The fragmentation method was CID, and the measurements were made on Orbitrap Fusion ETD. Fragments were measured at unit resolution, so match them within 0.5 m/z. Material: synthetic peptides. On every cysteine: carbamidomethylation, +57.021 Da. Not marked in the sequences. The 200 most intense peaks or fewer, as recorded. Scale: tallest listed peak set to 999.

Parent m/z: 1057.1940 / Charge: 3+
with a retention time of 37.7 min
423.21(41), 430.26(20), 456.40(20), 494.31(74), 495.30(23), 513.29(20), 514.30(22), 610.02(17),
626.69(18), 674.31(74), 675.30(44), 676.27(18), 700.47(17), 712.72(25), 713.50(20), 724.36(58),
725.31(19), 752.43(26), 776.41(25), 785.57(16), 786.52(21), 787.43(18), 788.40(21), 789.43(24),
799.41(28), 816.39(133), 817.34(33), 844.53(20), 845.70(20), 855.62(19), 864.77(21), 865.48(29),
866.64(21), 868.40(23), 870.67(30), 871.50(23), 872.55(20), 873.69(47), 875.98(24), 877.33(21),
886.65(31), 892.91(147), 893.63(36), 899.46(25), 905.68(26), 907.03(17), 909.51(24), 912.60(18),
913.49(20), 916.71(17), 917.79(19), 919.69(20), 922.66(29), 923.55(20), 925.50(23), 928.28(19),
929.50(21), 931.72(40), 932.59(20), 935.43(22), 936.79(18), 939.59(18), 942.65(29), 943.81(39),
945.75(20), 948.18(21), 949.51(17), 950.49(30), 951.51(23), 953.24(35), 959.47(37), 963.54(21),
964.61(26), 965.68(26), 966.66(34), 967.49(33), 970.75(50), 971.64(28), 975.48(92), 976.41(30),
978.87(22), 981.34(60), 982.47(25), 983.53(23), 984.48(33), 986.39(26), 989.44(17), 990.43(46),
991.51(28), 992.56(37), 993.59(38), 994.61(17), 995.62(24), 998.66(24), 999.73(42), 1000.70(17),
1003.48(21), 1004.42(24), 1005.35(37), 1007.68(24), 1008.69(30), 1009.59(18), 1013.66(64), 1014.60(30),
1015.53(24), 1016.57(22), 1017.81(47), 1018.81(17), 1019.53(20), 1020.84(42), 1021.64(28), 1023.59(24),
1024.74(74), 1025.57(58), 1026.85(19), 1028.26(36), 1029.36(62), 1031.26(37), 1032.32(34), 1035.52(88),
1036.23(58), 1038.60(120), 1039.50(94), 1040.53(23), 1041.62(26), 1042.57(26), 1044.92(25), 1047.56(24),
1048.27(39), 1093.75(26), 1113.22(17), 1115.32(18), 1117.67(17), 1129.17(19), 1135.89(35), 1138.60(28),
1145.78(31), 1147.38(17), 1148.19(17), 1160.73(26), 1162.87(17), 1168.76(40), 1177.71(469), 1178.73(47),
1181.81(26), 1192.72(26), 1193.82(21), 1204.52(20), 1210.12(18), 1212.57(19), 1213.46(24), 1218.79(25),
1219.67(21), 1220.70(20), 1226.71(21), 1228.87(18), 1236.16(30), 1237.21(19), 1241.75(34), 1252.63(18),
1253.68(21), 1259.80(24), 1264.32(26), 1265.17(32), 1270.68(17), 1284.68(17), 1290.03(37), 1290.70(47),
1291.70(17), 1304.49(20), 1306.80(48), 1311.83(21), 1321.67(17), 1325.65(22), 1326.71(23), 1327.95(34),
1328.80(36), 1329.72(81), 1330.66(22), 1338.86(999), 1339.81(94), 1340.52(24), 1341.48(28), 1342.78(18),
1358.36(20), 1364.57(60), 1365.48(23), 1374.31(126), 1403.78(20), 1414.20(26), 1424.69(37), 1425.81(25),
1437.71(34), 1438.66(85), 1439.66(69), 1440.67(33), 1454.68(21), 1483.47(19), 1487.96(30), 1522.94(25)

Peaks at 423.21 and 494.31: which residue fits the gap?
The match is alanine (A): gap 71.10, residue mass 71.04.

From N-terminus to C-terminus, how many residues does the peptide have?
Number of residues: 32.

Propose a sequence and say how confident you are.
M(+15.99)FQAPPGAPPPHPQLYPGGTGGVLSGPPM(+15.99)GPK [98%]

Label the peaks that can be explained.
m/z 1338.86: y28++
m/z 1177.71: y24++
m/z 892.91: y28+++
m/z 816.39: b8
m/z 1374.31: y29++
m/z 1038.60: y11-NH3
m/z 1039.50: y11-NH3 iso1
m/z 1438.66: y30++
m/z 1329.72: y28-H2O++
m/z 494.31: b4
m/z 423.21: b3
m/z 1424.69: y16
m/z 817.34: b8 iso1
m/z 899.46: y9
m/z 1425.81: y16 iso1
m/z 495.30: b4 iso1

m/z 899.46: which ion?
You are looking at y9 at m/z 899.46, which corresponds to the last 9 residues (LSGPPMGPK), charge 1+.

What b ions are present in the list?
b3, b4 and b8.